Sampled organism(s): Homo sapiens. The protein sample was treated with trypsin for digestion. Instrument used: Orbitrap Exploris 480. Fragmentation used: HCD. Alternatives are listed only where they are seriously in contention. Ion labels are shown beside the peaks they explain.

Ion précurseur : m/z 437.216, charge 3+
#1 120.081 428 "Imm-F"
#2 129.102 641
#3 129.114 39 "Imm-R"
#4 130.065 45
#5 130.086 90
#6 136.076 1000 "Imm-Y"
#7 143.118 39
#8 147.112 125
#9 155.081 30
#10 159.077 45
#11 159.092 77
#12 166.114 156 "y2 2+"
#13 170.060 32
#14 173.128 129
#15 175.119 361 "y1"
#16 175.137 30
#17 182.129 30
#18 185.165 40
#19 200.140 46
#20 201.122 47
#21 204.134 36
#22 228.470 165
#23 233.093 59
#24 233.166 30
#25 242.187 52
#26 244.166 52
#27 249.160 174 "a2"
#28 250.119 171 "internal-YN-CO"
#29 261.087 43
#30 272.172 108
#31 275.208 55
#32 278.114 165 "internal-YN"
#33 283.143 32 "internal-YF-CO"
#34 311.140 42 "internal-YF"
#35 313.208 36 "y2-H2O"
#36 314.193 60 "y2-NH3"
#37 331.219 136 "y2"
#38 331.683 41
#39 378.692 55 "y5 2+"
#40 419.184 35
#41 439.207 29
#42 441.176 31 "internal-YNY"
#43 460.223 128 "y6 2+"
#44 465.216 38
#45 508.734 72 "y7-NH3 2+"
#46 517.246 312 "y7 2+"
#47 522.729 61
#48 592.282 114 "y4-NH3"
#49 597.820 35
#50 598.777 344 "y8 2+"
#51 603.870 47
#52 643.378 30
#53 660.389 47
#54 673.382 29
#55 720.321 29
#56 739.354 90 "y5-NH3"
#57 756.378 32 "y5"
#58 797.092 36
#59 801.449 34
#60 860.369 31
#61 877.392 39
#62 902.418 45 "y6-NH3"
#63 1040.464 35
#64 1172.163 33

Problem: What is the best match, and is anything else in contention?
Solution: LYNYFYDRR
How sure: 99%

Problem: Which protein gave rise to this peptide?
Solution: Aurora kinase B (AURKB, Q96GD4), residues 140 to 148.